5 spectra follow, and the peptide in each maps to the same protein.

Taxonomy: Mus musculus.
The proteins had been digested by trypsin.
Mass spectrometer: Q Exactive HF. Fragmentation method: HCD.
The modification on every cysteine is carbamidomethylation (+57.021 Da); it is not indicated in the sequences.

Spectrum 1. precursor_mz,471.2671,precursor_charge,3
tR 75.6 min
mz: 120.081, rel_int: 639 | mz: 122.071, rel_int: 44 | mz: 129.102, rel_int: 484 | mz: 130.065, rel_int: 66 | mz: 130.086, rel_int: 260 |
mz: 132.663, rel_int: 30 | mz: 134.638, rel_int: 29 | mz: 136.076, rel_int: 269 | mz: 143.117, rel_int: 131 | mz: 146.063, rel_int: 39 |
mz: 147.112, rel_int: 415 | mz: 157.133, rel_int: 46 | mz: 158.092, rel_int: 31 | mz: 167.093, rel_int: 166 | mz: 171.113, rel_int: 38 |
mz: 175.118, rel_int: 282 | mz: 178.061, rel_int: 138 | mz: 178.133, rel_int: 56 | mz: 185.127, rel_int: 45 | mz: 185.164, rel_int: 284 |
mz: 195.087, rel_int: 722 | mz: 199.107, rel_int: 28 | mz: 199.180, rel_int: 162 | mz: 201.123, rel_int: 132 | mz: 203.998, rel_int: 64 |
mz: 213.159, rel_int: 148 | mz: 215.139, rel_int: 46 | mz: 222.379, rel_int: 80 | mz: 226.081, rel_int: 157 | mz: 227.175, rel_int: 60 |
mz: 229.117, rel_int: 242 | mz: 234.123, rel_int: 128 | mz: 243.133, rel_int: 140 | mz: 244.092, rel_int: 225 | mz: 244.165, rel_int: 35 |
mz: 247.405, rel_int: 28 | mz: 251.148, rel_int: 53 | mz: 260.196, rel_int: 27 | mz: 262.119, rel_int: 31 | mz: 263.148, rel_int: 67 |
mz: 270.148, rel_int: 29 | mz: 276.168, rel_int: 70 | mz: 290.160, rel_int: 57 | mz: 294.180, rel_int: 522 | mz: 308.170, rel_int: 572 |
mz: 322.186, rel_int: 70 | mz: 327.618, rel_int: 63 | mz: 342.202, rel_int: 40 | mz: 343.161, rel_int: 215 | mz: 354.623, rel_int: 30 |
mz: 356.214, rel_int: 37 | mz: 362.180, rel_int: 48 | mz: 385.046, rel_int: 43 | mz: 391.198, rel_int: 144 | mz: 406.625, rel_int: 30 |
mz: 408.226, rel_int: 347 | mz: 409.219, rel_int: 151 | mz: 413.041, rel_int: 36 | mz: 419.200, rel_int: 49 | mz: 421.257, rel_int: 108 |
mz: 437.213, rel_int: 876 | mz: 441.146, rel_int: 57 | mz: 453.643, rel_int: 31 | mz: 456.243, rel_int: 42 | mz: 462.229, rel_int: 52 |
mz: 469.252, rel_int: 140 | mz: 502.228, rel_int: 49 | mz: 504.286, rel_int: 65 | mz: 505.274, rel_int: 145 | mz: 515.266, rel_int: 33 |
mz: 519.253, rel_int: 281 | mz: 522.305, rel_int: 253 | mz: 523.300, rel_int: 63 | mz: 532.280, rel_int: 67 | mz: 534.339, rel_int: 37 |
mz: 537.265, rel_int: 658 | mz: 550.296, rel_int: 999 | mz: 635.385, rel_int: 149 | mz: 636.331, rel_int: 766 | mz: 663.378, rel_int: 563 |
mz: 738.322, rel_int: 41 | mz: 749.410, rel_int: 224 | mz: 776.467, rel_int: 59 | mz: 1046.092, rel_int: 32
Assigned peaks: 147.112 y1 +K | 294.180 y2 +F | 408.226 y3 +N | 537.265 y4 +E | 636.331 y5 +V | 749.410 y6 +L | 195.087 b2 +GH | 308.170 b3 +L | 437.213 b4 +E | 550.296 b5 +L | 663.378 b6 +L | 776.467 b7 +L | 129.102 y1-H2O | 130.086 y1-NH3 | 276.168 y2-H2O | 391.198 y3-NH3 | 519.253 y4-H2O | 290.160 b3-H2O | 419.200 b4-H2O | 167.093 a2 | 409.219 a4 | 522.305 a5 | 635.385 a6 | 185.164 internal LV-CO | 199.180 internal LL-CO | 201.123 internal VE-CO | 213.159 internal LV | 215.139 internal LE-CO | 226.081 internal EN-H2O | 227.175 internal LL | 229.117 internal VE | 234.123 internal NF-CO | 243.133 internal LE | 244.092 internal EN | 251.148 internal HL | 262.119 internal NF | 342.202 internal LVE | 343.161 internal VEN | 356.214 internal LEL | 456.243 internal LVEN | 120.081 Imm-F
Top hit: GHLELLLVENFK [near certain]

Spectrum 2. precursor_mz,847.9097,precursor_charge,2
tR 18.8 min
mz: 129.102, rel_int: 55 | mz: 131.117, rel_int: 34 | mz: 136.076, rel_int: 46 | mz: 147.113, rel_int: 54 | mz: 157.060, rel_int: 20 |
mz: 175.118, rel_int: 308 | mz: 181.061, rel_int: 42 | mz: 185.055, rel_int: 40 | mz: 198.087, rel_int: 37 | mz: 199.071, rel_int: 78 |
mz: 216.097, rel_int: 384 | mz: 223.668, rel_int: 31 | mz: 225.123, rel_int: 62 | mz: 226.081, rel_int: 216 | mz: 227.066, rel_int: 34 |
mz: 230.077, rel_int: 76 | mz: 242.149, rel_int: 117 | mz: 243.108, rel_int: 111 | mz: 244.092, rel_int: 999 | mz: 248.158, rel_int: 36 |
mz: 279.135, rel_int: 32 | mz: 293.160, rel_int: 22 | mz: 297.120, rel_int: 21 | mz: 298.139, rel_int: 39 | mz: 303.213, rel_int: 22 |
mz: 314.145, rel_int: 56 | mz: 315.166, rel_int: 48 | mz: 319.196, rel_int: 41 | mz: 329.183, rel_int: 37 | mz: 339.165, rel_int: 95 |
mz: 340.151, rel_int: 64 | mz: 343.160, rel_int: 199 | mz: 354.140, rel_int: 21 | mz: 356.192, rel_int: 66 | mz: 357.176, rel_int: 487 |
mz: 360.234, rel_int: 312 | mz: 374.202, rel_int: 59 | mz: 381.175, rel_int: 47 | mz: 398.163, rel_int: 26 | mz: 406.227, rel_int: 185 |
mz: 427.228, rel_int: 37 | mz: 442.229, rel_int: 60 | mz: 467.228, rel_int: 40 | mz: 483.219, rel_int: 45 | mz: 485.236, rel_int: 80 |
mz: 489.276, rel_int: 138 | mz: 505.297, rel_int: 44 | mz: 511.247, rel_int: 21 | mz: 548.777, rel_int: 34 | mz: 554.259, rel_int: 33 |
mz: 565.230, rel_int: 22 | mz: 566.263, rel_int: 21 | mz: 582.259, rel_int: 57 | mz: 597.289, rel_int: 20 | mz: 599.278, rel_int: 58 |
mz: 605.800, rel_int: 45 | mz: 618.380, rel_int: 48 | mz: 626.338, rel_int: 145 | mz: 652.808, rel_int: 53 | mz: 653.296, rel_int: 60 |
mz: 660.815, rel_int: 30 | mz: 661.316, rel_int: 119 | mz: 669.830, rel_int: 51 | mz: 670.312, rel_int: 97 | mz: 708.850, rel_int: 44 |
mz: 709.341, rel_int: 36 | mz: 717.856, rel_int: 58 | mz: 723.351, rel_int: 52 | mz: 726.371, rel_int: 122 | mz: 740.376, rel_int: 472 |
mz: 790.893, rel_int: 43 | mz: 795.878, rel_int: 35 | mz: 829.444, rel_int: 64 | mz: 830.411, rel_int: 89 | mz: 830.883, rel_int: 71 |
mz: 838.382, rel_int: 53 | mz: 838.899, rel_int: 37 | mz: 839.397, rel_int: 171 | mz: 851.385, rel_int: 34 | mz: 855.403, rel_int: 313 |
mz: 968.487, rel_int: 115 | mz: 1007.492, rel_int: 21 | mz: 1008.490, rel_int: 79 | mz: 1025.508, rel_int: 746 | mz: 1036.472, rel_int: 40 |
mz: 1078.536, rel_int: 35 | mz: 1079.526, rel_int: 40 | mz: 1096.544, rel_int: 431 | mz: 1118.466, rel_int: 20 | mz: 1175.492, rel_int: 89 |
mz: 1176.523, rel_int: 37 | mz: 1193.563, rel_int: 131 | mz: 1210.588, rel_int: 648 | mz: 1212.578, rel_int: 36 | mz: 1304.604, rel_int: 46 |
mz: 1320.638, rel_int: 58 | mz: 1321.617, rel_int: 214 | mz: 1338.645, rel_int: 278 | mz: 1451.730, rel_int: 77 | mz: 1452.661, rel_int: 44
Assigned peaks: 175.118 y1 +R | 303.213 y2 +K | 360.234 y3 +G | 489.276 y4 +E | 626.338 y5 +H | 740.376 y6 +N | 855.403 y7 +D | 968.487 y8 +I | 1025.508 y9 +G | 1096.544 y10 +A | 548.777 y10 2+ | 1210.588 y11 +N | 605.800 y11 2+ | 1338.645 y12 +Q | 669.830 y12 2+ | 1451.730 y13 +L | 726.371 y13 2+ | 790.893 y14 2+ +E | 244.092 b2 +NE | 357.176 b3 +L | 485.236 b4 +Q | 599.278 b5 +N | 670.312 b6 +A | 723.351 y6-NH3 | 838.382 y7-NH3 | 1007.492 y9-H2O | 1008.490 y9-NH3 | 1078.536 y10-H2O | 1079.526 y10-NH3 | 1193.563 y11-NH3 | 597.289 y11-NH3 2+ | 1320.638 y12-H2O | 1321.617 y12-NH3 | 660.815 y12-H2O 2+ | 661.316 y12-NH3 2+ | 717.856 y13-NH3 2+ | 226.081 b2-H2O | 227.066 b2-NH3 | 339.165 b3-H2O | 340.151 b3-NH3 | 467.228 b4-H2O | 216.097 a2 | 329.183 a3 | 838.899 parent-H2O 2+ | 839.397 parent-NH3 2+ | 230.077 internal DN | 242.149 internal LQ | 243.108 internal QN | 314.145 internal QNA | 315.166 internal EGK | 343.160 internal IDN | 356.192 internal LQN | 427.228 internal LQNA
Top hit: NELQNAGIDNHEGKR [near certain]

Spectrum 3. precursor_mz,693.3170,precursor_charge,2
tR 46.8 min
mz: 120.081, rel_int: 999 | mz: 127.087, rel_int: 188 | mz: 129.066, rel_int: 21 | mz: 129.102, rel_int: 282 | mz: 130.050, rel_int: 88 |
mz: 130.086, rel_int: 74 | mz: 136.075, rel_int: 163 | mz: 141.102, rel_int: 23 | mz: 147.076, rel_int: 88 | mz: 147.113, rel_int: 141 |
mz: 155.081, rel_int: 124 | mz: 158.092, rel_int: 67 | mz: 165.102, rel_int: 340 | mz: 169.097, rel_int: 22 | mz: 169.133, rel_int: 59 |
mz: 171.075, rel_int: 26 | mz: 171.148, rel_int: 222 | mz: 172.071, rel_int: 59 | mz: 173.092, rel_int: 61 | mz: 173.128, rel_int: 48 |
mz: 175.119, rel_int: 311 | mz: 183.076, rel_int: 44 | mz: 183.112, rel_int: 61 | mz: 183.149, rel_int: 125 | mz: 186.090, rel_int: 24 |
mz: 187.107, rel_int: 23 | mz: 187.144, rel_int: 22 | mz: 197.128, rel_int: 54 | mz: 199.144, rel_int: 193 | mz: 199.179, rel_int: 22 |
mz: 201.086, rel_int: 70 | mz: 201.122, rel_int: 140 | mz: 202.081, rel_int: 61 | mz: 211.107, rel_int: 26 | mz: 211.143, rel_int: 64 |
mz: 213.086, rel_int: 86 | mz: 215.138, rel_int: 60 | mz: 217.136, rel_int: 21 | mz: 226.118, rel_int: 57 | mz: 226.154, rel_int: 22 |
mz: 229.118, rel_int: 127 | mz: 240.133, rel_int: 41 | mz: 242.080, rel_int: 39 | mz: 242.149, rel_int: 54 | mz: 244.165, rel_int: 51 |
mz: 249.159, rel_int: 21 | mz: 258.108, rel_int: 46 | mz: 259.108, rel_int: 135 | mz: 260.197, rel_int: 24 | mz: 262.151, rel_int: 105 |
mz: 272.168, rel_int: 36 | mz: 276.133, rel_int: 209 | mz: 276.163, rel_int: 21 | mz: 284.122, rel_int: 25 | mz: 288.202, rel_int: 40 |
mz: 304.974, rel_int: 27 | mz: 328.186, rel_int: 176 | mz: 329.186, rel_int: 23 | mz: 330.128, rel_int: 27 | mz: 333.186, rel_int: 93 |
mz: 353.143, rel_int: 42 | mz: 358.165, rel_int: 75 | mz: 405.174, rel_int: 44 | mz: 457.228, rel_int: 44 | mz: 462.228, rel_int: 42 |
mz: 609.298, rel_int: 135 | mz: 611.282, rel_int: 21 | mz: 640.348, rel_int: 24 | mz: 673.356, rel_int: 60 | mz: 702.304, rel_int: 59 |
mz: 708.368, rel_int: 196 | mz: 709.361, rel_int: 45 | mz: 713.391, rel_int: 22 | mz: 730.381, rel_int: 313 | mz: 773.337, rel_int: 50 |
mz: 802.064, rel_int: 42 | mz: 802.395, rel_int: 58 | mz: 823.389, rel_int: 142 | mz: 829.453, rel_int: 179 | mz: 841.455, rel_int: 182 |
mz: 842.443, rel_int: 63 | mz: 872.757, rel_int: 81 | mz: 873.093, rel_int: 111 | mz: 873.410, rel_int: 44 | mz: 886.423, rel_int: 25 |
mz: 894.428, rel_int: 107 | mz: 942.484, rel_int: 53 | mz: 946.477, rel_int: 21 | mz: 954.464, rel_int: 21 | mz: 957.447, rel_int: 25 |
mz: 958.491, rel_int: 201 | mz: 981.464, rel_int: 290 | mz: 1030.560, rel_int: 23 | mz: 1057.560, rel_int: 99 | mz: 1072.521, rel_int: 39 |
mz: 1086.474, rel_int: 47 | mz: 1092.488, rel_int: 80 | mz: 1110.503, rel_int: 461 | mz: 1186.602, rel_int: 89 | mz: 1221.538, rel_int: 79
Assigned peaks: 175.119 y1 +R | 262.151 y2 +S | 333.186 y3 +A | 462.228 y4 +E | 609.298 y5 +F | 708.368 y6 +V | 823.389 y7 +D | 894.428 y8 +A | 981.464 y9 +S | 1110.503 y10 +E | 276.133 b2 +FQ | 405.174 b3 +E | 158.092 y1-NH3 | 1092.488 y10-H2O | 1221.538 y11-NH3 | 259.108 b2-NH3 | 120.081 Imm-F
Top hit: FQESADVFEASR [near certain]

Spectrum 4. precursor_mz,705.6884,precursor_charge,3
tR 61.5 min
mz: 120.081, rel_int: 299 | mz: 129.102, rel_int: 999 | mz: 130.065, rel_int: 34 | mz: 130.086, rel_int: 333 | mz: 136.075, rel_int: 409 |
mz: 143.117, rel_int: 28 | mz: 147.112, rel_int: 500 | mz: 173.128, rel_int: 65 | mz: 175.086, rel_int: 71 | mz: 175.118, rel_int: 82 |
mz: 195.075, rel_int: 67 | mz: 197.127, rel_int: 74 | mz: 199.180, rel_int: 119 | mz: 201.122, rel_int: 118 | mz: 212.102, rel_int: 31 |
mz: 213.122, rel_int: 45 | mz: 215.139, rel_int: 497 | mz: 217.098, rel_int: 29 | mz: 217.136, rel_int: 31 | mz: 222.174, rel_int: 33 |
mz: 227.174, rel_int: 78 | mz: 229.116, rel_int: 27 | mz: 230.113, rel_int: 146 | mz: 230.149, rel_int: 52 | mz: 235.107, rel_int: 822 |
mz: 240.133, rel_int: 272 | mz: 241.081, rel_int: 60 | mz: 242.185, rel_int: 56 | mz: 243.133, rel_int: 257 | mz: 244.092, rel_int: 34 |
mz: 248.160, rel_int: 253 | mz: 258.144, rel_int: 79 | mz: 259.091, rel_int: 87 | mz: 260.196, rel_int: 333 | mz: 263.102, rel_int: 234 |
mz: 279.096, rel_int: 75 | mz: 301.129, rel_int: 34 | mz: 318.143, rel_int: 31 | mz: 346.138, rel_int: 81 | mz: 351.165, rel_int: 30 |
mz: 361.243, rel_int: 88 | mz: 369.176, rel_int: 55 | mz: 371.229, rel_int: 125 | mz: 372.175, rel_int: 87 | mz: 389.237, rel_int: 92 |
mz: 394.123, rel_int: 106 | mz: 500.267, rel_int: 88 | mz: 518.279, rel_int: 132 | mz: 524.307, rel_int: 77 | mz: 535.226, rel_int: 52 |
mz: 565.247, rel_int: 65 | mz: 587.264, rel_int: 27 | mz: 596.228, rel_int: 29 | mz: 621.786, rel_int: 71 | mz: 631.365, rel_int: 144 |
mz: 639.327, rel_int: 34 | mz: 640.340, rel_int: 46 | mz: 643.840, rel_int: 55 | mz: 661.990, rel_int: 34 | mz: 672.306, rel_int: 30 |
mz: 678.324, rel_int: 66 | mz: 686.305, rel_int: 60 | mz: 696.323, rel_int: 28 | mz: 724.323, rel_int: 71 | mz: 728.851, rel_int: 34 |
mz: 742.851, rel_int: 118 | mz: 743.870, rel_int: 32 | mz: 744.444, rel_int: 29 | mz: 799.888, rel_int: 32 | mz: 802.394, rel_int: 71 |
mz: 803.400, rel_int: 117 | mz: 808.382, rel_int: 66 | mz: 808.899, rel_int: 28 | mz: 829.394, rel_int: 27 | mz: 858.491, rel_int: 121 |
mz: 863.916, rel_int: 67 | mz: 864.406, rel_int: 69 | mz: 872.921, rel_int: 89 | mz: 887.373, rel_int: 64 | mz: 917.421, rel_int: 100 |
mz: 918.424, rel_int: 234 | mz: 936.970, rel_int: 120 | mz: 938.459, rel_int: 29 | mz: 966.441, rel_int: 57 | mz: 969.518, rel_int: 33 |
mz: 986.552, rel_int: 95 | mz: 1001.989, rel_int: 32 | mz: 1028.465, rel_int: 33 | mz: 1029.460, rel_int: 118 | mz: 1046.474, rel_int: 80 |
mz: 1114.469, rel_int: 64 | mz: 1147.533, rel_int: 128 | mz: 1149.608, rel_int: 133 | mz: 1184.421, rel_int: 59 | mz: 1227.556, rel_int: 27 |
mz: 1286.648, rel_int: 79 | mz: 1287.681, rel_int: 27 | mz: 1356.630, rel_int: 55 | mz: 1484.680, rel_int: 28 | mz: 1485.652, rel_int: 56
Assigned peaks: 147.112 y1 +K | 260.196 y2 +L | 389.237 y3 +E | 518.279 y4 +E | 631.365 y5 +L | 744.444 y6 +L | 858.491 y7 +N | 986.552 y8 +Q | 1149.608 y9 +Y | 1286.648 y10 +H | 643.840 y10 2+ | 743.870 y12 2+ +AE | 872.921 y14 2+ +EE | 936.970 y15 2+ +K | 243.133 b2 +IE | 371.229 b3 +K | 500.267 b4 +E | 829.394 b7 +EAE | 966.441 b8 +H | 686.305 b11 2+ +YQN | 1484.680 b12 +L | 742.851 b12 2+ | 863.916 b14 2+ +LE | 129.102 y1-H2O | 130.086 y1-NH3 | 242.185 y2-H2O | 969.518 y8-NH3 | 799.888 y13-NH3 2+ | 864.406 y14-NH3 2+ | 215.139 a2 | 938.459 a8 | 372.175 internal LEE | 136.075 Imm-Y
Top hit: IEKEEAEHYQNLLEELK [near certain]
Probably co-isolated: DFTQDYDYITK (2+), giving 248.160 y2 | 263.102 b2 | 361.243 y3 | 524.307 y4 | 639.327 y5 | 802.394 y6 | 917.421 y7

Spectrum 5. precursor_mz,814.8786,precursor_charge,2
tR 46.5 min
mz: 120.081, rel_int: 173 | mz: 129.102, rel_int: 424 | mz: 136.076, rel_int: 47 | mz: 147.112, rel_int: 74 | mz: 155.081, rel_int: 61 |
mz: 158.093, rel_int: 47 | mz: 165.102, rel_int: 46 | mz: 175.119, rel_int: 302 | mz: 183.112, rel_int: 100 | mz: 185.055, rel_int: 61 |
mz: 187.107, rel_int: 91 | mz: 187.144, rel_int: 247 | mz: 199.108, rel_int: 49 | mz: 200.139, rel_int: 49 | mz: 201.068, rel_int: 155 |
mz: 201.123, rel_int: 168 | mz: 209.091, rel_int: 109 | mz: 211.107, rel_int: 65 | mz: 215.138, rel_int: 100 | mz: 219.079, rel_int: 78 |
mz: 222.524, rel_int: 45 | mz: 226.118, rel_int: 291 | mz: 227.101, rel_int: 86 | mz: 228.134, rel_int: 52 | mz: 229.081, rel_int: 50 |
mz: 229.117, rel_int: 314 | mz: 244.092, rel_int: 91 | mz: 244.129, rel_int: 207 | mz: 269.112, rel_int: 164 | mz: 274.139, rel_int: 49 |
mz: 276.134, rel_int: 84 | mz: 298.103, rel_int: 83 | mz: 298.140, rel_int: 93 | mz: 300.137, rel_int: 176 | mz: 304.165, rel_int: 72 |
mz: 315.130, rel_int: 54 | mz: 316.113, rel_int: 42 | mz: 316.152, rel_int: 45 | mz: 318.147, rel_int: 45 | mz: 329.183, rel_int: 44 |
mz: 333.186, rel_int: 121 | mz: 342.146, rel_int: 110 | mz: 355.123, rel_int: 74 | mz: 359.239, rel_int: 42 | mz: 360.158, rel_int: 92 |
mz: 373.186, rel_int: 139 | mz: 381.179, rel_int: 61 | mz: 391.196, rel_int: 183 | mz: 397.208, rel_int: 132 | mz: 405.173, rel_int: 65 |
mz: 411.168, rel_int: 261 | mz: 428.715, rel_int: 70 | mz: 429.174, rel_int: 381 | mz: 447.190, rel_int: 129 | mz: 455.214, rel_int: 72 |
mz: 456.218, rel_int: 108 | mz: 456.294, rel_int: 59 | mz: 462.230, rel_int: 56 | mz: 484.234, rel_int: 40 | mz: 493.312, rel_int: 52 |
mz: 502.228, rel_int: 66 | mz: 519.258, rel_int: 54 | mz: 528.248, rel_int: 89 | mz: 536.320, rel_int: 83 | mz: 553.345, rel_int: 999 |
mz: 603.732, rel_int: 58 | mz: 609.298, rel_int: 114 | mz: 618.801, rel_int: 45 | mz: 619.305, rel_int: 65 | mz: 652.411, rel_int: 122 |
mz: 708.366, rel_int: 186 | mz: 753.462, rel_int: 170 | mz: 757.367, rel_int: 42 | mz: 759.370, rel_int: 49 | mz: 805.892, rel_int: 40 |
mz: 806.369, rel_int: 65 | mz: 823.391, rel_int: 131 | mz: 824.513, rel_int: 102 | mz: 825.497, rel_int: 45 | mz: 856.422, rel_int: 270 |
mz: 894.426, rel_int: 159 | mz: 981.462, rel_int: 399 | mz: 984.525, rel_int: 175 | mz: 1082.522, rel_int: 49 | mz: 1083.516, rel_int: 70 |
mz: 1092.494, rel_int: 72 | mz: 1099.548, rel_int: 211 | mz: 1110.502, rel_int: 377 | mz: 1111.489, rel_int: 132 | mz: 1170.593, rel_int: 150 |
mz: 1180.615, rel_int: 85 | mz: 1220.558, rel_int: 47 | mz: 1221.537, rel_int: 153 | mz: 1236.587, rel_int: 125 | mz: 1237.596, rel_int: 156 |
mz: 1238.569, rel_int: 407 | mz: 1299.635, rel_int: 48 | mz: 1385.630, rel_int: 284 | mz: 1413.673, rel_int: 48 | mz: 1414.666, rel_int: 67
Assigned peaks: 175.119 y1 +R | 333.186 y3 +AS | 462.230 y4 +E | 609.298 y5 +F | 708.366 y6 +V | 823.391 y7 +D | 894.426 y8 +A | 981.462 y9 +S | 1110.502 y10 +E | 1238.569 y11 +Q | 1385.630 y12 +F | 757.367 y13 2+ +K | 244.129 b2 +DK | 391.196 b3 +F | 519.258 b4 +Q | 806.369 b7 +ESA | 158.093 y1-NH3 | 1092.494 y10-H2O | 1220.558 y11-H2O | 1221.537 y11-NH3 | 226.118 b2-H2O | 227.101 b2-NH3 | 373.186 b3-H2O | 502.228 b4-NH3 | 405.173 internal FQE | 120.081 Imm-F
Top hit: DKFQESADVFEASR [near certain]

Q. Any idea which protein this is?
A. Structural maintenance of chromosomes protein 1B (Smc1b, Q920F6).

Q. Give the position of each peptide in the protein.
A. GHLELLLVENFK (2-13), IEKEEAEHYQNLLEELK (201-217), NELQNAGIDNHEGKR (482-496), DKFQESADVFEASR (1031-1044), FQESADVFEASR (1033-1044).

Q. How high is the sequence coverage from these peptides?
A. 5% coverage, from 58 of 1248 residues.